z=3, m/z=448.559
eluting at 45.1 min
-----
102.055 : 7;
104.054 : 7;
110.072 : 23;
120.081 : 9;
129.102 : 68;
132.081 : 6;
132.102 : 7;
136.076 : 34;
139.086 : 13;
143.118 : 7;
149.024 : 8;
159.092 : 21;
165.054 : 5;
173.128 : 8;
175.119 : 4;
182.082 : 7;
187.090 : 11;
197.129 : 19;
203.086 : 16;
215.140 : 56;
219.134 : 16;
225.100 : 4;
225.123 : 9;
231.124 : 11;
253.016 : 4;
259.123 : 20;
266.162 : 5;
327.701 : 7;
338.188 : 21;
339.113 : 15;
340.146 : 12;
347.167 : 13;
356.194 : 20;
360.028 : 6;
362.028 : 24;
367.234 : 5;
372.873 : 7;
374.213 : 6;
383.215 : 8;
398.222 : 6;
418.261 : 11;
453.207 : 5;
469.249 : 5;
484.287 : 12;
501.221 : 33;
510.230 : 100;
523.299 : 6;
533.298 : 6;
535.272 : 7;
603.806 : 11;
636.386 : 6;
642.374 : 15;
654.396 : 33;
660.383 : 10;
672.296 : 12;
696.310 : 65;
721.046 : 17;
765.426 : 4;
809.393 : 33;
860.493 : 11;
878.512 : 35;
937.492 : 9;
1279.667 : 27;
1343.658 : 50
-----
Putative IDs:
#1 M(ox)MKKLWGDRY	50%
#2 MM(ox)KKLWGDRY	45%
The doubt is over which residue is modified.
Source protein: Elongation factor 2 (EEF2, P13639)
Protein positions: 256-265
Fragment assignments for the leading candidate: 104.05 = immonium M | 136.08 = immonium Y | 159.09 = immonium W | 182.08 = y1 | 338.19 = y2 | 340.15 = y5-NH3^2 | 453.21 = y3 | 469.25 = y7^2 | 510.23 = y4 | 533.30 = y8^2 | 535.27 = b4 | 696.31 = y5 | 809.39 = y6 | 937.49 = y7 | 1343.66 = parent

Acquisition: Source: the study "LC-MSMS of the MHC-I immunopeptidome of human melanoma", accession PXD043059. The material is from Homo sapiens. Recorded for this sample: extract: MHC class I immunoprecipitated peptides. Note that the peptides were measured with no protease digestion. Instrument: orbitrap.